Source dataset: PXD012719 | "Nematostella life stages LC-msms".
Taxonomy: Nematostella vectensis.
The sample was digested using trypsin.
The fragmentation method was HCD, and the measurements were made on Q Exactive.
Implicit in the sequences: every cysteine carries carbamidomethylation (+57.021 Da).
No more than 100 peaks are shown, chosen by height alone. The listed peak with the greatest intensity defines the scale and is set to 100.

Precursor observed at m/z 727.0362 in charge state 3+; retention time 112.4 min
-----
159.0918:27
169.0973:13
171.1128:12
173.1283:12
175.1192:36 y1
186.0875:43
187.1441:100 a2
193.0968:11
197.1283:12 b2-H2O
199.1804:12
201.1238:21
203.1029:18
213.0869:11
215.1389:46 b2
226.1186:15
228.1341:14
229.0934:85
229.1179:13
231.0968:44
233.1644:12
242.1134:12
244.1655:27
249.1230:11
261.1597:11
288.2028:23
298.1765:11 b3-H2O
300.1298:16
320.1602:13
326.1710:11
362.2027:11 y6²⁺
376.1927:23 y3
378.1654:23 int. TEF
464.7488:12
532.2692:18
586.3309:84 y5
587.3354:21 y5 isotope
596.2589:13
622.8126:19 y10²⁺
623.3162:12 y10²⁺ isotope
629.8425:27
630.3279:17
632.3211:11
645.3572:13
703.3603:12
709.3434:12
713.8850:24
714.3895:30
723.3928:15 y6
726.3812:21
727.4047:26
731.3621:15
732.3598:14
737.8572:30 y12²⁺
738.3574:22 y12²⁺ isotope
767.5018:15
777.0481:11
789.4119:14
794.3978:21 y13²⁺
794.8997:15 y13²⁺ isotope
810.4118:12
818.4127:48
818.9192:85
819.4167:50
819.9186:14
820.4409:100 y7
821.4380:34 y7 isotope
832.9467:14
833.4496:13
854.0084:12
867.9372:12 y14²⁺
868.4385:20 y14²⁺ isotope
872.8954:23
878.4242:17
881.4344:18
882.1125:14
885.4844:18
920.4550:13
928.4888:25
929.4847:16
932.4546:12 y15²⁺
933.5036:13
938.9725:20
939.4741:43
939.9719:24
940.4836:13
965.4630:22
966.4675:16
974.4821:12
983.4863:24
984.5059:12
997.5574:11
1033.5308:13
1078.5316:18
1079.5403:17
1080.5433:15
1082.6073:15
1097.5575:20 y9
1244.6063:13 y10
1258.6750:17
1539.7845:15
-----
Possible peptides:
* TLTEFLTEFNYPHPISNR (confidence 90%)
Mods: none; Theoretical neutral mass: 2178.0746 Da; Precursor error: +5.6 ppm; Bonds covered: 12 of 17; Species: Nematostella vectensis; Precursor neutral mass: 2178.087 Da; Order not fixed by the main ion series: T1-L2, T7-E8, N10-Y11, P14-I15, S16-N17